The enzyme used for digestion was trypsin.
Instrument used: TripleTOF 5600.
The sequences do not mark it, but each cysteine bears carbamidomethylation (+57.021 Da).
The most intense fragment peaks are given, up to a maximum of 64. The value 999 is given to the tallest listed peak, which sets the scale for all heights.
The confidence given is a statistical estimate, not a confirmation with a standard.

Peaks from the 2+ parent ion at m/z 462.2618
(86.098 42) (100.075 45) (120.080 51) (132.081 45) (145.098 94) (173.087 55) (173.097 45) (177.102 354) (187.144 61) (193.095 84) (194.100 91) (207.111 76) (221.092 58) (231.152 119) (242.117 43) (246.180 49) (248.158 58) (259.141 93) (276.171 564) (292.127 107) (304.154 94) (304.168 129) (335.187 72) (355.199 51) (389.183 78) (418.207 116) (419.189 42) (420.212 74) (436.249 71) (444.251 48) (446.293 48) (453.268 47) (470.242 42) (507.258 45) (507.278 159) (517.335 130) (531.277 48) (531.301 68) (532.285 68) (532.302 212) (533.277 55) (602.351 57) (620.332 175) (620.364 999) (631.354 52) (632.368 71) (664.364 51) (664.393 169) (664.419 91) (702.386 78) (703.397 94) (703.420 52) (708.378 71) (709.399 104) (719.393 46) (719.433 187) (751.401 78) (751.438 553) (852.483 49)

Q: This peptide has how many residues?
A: 9 residues in total.

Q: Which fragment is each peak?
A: 120.080 is imm. F, 145.098 is a2, 242.117 is b3-H2O, 246.180 is y2, 389.183 is b4-H2O, 446.293 is y4, 517.335 is y5, 664.393 is y6, 751.438 is y7, 852.483 is y8

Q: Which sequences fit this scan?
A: ATSFATVVK - 0.99

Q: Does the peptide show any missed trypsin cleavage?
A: No.

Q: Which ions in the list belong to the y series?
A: y2, y4, y5, y6, y7 and y8.

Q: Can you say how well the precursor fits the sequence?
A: theoretical_mz=462.2635; error=-3.6 ppm.

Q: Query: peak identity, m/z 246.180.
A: Ion y2 is the peak at m/z 246.180: the last 2 residues (VK), charge 1+.